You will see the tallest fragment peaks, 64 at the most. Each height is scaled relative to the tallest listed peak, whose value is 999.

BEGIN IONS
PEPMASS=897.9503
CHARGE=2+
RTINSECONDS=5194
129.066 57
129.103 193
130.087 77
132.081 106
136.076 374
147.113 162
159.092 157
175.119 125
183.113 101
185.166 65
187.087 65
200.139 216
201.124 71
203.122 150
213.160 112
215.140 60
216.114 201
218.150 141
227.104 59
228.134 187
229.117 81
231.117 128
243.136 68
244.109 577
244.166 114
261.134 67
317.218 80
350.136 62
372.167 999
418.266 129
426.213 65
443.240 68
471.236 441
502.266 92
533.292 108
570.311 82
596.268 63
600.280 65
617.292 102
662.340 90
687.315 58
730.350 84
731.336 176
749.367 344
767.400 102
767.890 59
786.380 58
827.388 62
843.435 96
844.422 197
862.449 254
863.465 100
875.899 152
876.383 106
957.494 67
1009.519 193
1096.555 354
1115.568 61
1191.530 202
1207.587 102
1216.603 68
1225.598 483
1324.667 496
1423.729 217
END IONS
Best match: GWQVVESFLSEDTVAK - very strong
Modified residues: none; Precursor error: +1.4 ppm; Explained intensity: 66%; Backbone bonds with an ion: 14 of 15; Organism: Ectocarpus siliculosus; Observed mass: 1793.886 Da; Residues whose order the peaks leave open: G1-W2
Identified fragments: b3 at 372.167, b2 at 244.109, y12 at 1324.667, y11 at 1225.598, b4 at 471.236, y10 at 1096.555, y7 at 749.367, y8 at 862.449, y13 at 1423.729, y2-H2O at 200.139, a2 at 216.114, y9 at 1009.519, y1-H2O at 129.103, internal QV at 228.134, y1 at 147.113, Imm-W at 159.092, y2 at 218.150, y4 at 418.266, y5 at 533.292, y14-H2O++ at 767.400, y11-H2O at 1207.587, y6 at 662.340, b5 at 570.311, internal VE at 229.117, y3 at 317.218, y1-NH3 at 130.087, y2-NH3 at 201.124, a4 at 443.240, y14-NH3++ at 767.890, b7 at 786.380

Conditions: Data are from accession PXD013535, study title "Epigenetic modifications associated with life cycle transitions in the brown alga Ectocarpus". organism=Ectocarpus siliculosus. The sample: strain: Ec32; material: histones from isolated nuclei; extract: acid-extracted histones, SDS-PAGE gel band, protease digest. Proteolysis: trypsin. Instrument: Q Exactive HF-X; fragmentation: HCD.